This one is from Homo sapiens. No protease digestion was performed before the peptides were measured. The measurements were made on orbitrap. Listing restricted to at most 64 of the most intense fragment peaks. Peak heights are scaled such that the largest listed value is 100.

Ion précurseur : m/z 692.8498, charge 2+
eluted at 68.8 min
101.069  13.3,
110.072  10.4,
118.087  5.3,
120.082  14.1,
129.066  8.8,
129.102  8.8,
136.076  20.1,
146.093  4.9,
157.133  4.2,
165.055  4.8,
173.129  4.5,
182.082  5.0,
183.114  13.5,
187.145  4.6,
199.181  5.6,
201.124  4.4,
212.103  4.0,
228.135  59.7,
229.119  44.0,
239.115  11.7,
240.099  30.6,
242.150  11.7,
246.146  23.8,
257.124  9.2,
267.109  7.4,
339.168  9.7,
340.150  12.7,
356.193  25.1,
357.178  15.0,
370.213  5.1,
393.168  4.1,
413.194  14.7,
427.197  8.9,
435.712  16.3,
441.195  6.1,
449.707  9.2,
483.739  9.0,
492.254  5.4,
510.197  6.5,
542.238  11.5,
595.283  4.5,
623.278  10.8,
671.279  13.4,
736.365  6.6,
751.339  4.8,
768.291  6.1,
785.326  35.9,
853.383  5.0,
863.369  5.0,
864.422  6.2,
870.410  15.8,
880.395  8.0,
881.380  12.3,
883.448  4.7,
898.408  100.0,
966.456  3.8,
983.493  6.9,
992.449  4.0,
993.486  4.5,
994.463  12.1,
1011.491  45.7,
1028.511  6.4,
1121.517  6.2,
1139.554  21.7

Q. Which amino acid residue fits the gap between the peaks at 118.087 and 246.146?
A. The spacing of 128.059 matches glutamine (Q), whose residue mass is 128.059.

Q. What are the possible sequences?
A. FQHEENLLQQV
Posterior probability: 0.99

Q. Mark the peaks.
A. 898.408 -> b(7), 228.135 -> y(2)-H2O, 1011.491 -> b(8), 229.119 -> y(2)-NH3, 785.326 -> b(6), 356.193 -> y(3)-H2O, 246.146 -> y(2), 1139.554 -> b(9), 870.410 -> a(7), 357.178 -> y(3)-NH3, 413.194 -> b(3), 120.082 -> imm F, 671.279 -> b(5), 881.380 -> b(7)-NH3, 994.463 -> b(8)-NH3, 239.115 -> HE-CO internal, 242.150 -> LQ internal, 542.238 -> b(4), 110.072 -> imm H, 449.707 -> b(7)++, 257.124 -> QQ internal, 880.395 -> b(7)-H2O, 267.109 -> HE internal, 983.493 -> a(8), 510.197 -> HEEN internal, 441.195 -> b(7)-NH3++, 768.291 -> b(6)-NH3, 118.087 -> y(1), 370.213 -> LQQ internal, 993.486 -> b(8)-H2O, 393.168 -> b(6)++

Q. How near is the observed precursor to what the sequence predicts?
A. That is an error of +4.9 ppm, since the calculated m/z is 692.8464.

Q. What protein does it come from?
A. E3 ubiquitin-protein ligase TRIP12 (TRIP12, Q14669), residues 633 to 643.

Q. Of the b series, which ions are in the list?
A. b3, b4, b5, b6, b7, b8 and b9.